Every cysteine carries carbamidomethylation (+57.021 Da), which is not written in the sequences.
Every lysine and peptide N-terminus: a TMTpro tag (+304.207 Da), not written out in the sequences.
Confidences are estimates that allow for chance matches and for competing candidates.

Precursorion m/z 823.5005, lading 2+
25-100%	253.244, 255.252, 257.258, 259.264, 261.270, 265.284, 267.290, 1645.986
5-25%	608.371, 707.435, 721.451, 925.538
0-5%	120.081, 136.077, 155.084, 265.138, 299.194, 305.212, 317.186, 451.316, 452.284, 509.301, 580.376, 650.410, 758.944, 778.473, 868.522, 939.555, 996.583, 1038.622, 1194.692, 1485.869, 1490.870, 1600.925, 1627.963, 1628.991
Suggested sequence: FGVIFAGAQK, probability 90%
Molecular formula: C66[13C]14H126N14[15N]4O18
Monoisotopic mass: 1644.9849 Da
Intensity explained: 30%
Precursor neutral mass: 1644.986 Da
Peak annotations: 1645.986 (prec), 721.451 (b4), 608.371 (b3), 707.435 (y4), 925.538 (y6), 778.473 (y5), 120.081 (Imm-F), 868.522 (b5), 580.376 (a3), 509.301 (b2), 452.284 (b1), 939.555 (b6), 451.316 (y1), 1038.622 (y7), 996.583 (b7), 305.212 (intact tag), 650.410 (y3)

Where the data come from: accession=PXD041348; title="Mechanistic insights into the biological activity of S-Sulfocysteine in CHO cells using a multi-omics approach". Sample organism: Cricetulus griseus. The sample: run type: fraction series; strain: CHO-K1 GS; material: cells; extract: tryptic peptides, high pH reversed-phase fraction; fraction: fraction 4. The proteins underwent trypsin digestion. The instrument used was timsTOF Pro.